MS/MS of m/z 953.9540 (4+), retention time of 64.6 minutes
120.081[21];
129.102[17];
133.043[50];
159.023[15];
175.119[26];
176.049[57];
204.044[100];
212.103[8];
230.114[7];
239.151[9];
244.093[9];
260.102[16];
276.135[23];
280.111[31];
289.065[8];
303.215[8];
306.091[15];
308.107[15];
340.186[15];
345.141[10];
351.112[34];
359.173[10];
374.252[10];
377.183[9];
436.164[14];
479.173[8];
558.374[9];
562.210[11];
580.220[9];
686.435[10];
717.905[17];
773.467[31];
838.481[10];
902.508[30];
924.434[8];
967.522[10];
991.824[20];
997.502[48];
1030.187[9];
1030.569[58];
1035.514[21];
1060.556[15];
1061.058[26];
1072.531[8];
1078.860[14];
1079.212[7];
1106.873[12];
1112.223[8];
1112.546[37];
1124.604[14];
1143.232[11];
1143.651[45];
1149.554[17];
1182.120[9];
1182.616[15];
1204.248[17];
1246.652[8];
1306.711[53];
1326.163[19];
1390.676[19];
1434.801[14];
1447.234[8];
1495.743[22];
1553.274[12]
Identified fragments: 120.081: imm(F); 133.043: imm(C(cam)); 175.119: y1; 176.049: a1; 204.044: b1; 212.103: internal NP; 230.114: internal QT; 244.093: internal EN; 276.135: internal FQ; 303.215: y2; 340.186: internal PLE; 345.141: internal TEN; 351.112: b2; 359.173: internal FQT-H2O; 374.252: y3; 377.183: internal FQT; 479.173: b3; 558.374: y5; 562.210: b4-H2O; 580.220: b4; 686.435: y6; 717.905: y12 2+; 773.467: y7; 838.481: y14 2+; 902.508: y8; 967.522: y16 2+; 997.502: y25 3+; 1030.569: y9; 1035.514: y26 3+; 1060.556: y18 2+; 1061.058: y18 2+ M+1; 1112.223: y28 3+; 1124.604: y19 2+; 1143.651: y10; 1182.120: y20 2+; 1182.616: y20 2+ M+1; 1306.711: y11; 1326.163: y22 2+; 1390.676: y23 2+; 1434.801: y12; 1447.234: y24 2+; 1495.743: y25 2+
Possible identities: {"[+43.0058]-C[+57.0215]FQTENPLEC[+57.0215]QDKGEEELQKYIQESQALAKR": "almost certain"}
PTMs: carbamylation on the N-terminus, carbamidomethylation on C1 and carbamidomethylation on C10; Calculated monoisotopic mass: 3811.7782 Da; Precursor mass error: +2.3 ppm; From protein: Alpha-fetoprotein (AFP, P02771); Residues: 384-414; Organism: Homo sapiens; Precursor neutral mass: 3811.787 Da; Stretches of unproven order: C10-Q11, G14-E15, L18-Q19, A27-L28

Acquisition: Material from Homo sapiens was analysed. Recorded for this sample: clinical group: histologically normal; time: fetal; material: ovary; extract: basic reversed-phase peptide fractionation; method: basic reversed-phase fractionation, LTQ Orbitrap Elite; fraction: 09. For digestion, trypsin was used. The fragmentation method was HCD.